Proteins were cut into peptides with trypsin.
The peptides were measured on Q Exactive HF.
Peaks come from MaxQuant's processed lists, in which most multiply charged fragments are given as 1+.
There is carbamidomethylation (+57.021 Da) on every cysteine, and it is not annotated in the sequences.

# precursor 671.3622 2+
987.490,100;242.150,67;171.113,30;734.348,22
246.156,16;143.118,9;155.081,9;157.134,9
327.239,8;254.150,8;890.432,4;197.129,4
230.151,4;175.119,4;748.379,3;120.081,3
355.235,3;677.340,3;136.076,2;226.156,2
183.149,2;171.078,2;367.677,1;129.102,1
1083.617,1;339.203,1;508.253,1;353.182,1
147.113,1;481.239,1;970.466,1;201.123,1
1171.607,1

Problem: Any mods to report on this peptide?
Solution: No.

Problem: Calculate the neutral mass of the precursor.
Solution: 1340.710 Da [(m/z − 1.00728) × 2].

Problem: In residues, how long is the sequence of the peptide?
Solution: 13 residues.

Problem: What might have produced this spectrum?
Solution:
* AVAIPGVPEFDAR	0.99

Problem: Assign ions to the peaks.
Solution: 175.12 y1, 246.16 y2, 508.25 y4, 734.35 y6, 367.68 y6^2+, 890.43 y8, 987.49 y9, 1171.61 y11, 171.11 b2, 242.15 b3, 355.24 b4, 970.47 y9-17, 143.12 a2, 327.24 a4, 155.08 int(PG), 197.13 int(VP), 254.15 int(PGV), 339.20 int(AIPG), 120.08 immonium F